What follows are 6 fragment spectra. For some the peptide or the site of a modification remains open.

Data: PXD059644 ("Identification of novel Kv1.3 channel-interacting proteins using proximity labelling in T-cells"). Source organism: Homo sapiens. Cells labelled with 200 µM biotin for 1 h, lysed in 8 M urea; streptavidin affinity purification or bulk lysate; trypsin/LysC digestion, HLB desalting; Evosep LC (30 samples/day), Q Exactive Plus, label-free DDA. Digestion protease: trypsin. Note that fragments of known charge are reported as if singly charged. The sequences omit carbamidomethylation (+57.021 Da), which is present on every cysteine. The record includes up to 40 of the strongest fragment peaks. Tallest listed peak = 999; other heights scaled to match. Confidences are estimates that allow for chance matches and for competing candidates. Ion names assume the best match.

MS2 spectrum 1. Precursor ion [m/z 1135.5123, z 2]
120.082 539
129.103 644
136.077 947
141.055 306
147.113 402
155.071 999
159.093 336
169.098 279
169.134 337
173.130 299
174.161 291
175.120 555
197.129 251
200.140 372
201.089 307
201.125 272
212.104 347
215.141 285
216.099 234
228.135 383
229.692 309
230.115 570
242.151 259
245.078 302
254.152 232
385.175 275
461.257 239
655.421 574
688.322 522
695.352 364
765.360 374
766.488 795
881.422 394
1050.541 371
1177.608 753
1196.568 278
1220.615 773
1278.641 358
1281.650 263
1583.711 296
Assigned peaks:
* 147.113 = y1
* 461.257 = y3
* 695.352 = y5
* 881.422 = y7
* 1220.615 = y10
* 1583.711 = y13
* 230.115 = b2
* 129.103 = y1-H2O
* 212.104 = b2-H2O
* 216.099 = internal GSA
* 120.082 = imm(F)
* 159.093 = imm(W)
ID: TQEGSAIDM[Oxidation]TPIEADFSWQK (probable)

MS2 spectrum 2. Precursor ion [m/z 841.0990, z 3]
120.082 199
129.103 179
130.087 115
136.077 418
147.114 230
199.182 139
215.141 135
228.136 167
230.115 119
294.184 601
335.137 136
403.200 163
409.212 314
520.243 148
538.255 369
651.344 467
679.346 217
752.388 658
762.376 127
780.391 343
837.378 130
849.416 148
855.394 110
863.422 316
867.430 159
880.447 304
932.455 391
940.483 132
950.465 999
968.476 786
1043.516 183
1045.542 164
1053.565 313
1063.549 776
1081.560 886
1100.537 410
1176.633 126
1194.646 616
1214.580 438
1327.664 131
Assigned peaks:
* 147.114 = y1
* 294.184 = y2
* 409.212 = y3
* 538.255 = y4
* 651.344 = y5
* 752.388 = y6
* 880.447 = y7
* 1043.516 = y8
* 1100.537 = y9
* 1214.580 = y10
* 1327.664 = y11
* 679.346 = b6
* 780.391 = b7
* 867.430 = b8
* 968.476 = b9
* 1081.560 = b10
* 1194.646 = b11
* 129.103 = y1-H2O
* 130.087 = y1-NH3
* 520.243 = y4-H2O
* 863.422 = y7-NH3
* 849.416 = b8-H2O
* 950.465 = b9-H2O
* 1063.549 = b10-H2O
* 1176.633 = b11-H2O
* 940.483 = a9
* 1053.565 = a10
* 215.141 = internal TL
* 228.136 = internal LN
* 230.115 = internal QT
* 335.137 = internal NGY
* 120.082 = imm(F)
* 136.077 = imm(Y)
ID: IGLEEHTSTLLLNGYQTLEDFK (confident)

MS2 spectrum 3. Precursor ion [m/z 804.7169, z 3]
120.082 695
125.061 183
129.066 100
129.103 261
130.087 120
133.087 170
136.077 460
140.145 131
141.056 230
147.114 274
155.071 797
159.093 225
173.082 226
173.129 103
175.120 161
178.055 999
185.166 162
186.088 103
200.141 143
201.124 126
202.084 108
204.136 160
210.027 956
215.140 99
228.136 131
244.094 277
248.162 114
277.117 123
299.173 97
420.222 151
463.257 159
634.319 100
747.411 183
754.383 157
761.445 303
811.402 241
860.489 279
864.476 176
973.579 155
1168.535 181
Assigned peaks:
* 147.114 = y1
* 248.162 = y2
* 864.476 = y8
* 129.103 = y1-H2O
* 130.087 = y1-NH3
* 185.166 = a2
* 120.082 = imm(F)
ID: VLDEFEQNEDETVSSTLLDTK (possible)

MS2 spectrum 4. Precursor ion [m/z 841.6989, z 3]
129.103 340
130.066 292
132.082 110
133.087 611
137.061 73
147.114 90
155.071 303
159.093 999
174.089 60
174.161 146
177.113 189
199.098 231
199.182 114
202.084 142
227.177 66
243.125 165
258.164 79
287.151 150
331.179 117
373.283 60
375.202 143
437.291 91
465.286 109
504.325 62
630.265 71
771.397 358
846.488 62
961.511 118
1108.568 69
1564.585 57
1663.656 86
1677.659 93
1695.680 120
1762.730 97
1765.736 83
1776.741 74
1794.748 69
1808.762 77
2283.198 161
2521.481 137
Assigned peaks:
* 961.511 = y8
* 1108.568 = y9
* 1776.741 = y15
* 1762.730 = b16
ID: ESSITNDM[Oxidation]GFSDDFSLLESQER (possible)

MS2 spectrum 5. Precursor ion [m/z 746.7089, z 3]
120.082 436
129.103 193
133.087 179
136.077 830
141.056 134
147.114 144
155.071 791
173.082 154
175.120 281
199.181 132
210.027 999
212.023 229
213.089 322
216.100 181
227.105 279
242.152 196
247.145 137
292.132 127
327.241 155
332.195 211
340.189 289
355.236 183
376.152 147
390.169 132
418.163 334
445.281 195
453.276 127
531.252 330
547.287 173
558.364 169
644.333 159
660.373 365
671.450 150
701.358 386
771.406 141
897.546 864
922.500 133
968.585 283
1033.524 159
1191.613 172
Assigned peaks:
* 147.114 = y1
* 332.195 = y3
* 445.281 = y4
* 558.364 = y5
* 671.450 = y6
* 897.546 = y8
* 968.585 = y9
* 216.100 = b2
* 129.103 = y1-H2O
* 340.189 = internal PEI
* 376.152 = internal PDY
* 453.276 = internal PEIL
* 120.082 = imm(F)
* 136.077 = imm(Y)
ID: TNTFCGTPDYIAPEILLGQK (probable)

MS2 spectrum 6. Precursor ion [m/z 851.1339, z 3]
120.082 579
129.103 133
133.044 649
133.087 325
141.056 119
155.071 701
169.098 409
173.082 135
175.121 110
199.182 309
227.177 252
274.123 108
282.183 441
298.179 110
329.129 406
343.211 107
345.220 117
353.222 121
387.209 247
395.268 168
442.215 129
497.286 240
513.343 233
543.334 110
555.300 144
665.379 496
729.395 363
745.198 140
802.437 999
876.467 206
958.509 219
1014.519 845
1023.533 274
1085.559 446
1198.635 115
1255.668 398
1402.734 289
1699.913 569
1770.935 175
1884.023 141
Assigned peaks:
* 175.121 = y1
* 343.211 = y3
* 497.286 = y5
* 665.379 = y7
* 802.437 = y8
* 1014.519 = y10
* 1085.559 = y11
* 1198.635 = y12
* 1255.668 = y13
* 1402.734 = y14
* 1699.913 = y17
* 1770.935 = y18
* 1884.023 = y19
* 227.177 = b2
* 387.209 = b3
* 555.300 = b5
* 199.182 = a2
* 169.098 = internal PA
* 274.123 = internal LC
* 282.183 = internal PAI
* 298.179 = internal PSL
* 329.129 = internal CPA
* 395.268 = internal PAIL
* 442.215 = internal LCPA
* 120.082 = imm(F)
* 133.044 = imm(C(cam))
ID: LLCPAILAPSLFGLAPDHPAPGPAR (confident)